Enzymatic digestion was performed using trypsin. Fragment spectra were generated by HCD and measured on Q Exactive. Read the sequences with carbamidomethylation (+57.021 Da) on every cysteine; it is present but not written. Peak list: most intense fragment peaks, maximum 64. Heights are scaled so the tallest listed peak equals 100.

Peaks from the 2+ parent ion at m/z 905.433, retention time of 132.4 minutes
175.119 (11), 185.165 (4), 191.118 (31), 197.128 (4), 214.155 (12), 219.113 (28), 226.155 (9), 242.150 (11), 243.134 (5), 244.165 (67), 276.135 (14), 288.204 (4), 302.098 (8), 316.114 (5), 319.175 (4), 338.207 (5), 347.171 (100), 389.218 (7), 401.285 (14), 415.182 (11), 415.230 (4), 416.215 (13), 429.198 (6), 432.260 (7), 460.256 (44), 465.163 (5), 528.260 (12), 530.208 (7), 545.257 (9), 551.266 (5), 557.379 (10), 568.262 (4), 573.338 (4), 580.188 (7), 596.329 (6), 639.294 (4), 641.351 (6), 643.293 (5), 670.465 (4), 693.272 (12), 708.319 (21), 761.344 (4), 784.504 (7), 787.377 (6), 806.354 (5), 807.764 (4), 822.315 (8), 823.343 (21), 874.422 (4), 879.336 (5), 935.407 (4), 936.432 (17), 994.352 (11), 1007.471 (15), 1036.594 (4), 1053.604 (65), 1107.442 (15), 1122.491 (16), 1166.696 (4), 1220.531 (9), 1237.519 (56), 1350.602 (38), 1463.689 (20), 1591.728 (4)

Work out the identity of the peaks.
244.165 -> y2+, 416.215 -> y4+, 545.257 -> y5+, 708.319 -> y6+, 823.343 -> y7+, 936.432 -> y8+, 1007.471 -> y9+, 1122.491 -> y10+, 1237.519 -> y11+, 1350.602 -> y12+, 1463.689 -> y13+, 1591.728 -> y14+, 219.113 -> b2+, 347.171 -> b3+, 460.256 -> b4+, 573.338 -> b5+, 874.422 -> b8+, 226.155 -> y2-H2O+, 787.377 -> y14-H2O++, 191.118 -> a2+, 319.175 -> a3+, 432.260 -> a4+, 214.155 -> int QL-CO, 242.150 -> int QL, 276.135 -> int FQ, 302.098 -> int DDA, 389.218 -> int FQL, 415.182 -> int IDDA, 465.163 -> int DYEG

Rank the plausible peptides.
1. AFQLIDDALDYEGDPK: 99%

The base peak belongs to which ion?
m/z 347.171 is assigned as b3+, that is, the first 3 residues (AFQ), charge 1+.

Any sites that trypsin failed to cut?
None.